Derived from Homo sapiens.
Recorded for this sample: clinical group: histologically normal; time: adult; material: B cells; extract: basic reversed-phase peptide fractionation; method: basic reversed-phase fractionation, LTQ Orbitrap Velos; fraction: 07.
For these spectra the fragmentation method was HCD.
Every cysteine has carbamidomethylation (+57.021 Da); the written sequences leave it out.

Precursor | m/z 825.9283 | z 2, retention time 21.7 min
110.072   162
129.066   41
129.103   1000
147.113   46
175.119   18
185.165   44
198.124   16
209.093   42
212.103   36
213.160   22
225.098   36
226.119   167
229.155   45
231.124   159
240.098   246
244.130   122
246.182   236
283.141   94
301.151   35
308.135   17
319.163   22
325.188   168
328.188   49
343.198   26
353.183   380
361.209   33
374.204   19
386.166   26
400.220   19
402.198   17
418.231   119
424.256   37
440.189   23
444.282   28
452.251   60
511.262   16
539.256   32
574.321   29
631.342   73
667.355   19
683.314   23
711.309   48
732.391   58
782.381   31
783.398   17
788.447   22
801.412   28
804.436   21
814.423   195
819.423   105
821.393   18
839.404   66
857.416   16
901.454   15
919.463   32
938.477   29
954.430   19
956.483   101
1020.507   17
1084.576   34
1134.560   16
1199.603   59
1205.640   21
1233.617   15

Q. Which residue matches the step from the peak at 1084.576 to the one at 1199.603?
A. Taking the difference yields 115.027, in agreement with aspartate (D), residue mass 115.027.

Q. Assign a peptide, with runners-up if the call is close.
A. [-17.0265]-QQLVDKHSTGGVGDKV, probability 99%

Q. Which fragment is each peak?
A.
- 110.072: imm(H)
- 185.165: internal LV-CO
- 212.103: a2
- 213.160: internal LV
- 225.098: internal HS
- 229.155: y2-NH3
- 240.098: b2
- 244.130: internal DK
- 246.182: y2
- 301.151: internal GDK
- 325.188: a3
- 328.188: internal LVD
- 343.198: y3-H2O
- 353.183: b3
- 361.209: y3
- 400.220: y4-H2O
- 418.231: y4
- 424.256: a4
- 452.251: b4
- 574.321: y6
- 631.342: y7
- 732.391: y8
- 801.412: y9-H2O
- 814.423: b7-H2O
- 819.423: y9
- 901.454: b8-H2O
- 919.463: b8
- 938.477: y10-H2O
- 956.483: y10
- 1020.507: b9
- 1084.576: y11
- 1134.560: b11
- 1199.603: y12
- 1233.617: b12

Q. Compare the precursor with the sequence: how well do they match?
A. m/z (calc) = 825.9259; error = +2.9 ppm.

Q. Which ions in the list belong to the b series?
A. b2, b3, b4, b8, b9, b11 and b12.

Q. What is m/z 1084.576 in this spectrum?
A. That's y11 at m/z 1084.576, in other words the last 11 residues (KHSTGGVGDKV), charge 1+.